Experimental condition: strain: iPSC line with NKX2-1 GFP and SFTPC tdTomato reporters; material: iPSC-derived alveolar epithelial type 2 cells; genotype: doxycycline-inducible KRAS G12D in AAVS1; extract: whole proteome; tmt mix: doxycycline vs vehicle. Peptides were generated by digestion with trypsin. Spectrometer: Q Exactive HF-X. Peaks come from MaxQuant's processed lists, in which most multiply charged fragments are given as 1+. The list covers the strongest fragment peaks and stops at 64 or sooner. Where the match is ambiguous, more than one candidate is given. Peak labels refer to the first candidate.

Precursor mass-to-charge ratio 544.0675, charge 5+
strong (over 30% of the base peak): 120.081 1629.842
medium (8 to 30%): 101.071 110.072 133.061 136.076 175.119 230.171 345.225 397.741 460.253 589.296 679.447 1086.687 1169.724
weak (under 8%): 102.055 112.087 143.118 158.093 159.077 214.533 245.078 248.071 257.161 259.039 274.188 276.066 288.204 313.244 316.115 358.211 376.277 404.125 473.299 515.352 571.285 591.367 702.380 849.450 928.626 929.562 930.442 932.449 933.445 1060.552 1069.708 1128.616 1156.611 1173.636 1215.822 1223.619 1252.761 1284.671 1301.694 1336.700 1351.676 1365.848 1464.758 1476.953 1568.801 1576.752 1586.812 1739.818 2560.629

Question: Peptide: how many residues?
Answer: Its length is 20 residues.

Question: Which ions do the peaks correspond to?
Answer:
y1 +R	175.119
y2 +V	274.188
y3 +A	345.225
y4 +D	460.253
y5 +E	589.296
y6 +L	702.380
y7 +F	849.450
b2 +DC[Carbamidomethyl]	276.066
b3 +Q	404.125
b11	1576.752
b12 +Y	1739.818
y1-NH3	158.093
y2-NH3	257.161
y5-H2O	571.285
a2	248.071
int EDA	316.115
Imm-Q	101.071
Imm-E	102.055
Imm-H	110.072
Imm-R-NH3	112.087
Imm-F	120.081
Imm-Y	136.076
tag ion	230.171

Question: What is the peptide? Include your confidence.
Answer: DC[Carbamidomethyl]QLNAHK[TMT6plex]DHQYQFLEDAVR 99%

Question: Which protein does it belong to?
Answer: Transcription intermediary factor 1-beta (TRIM28, Q13263), residues 231 to 250.

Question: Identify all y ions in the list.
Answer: y1, y2, y3, y4, y5, y6 and y7.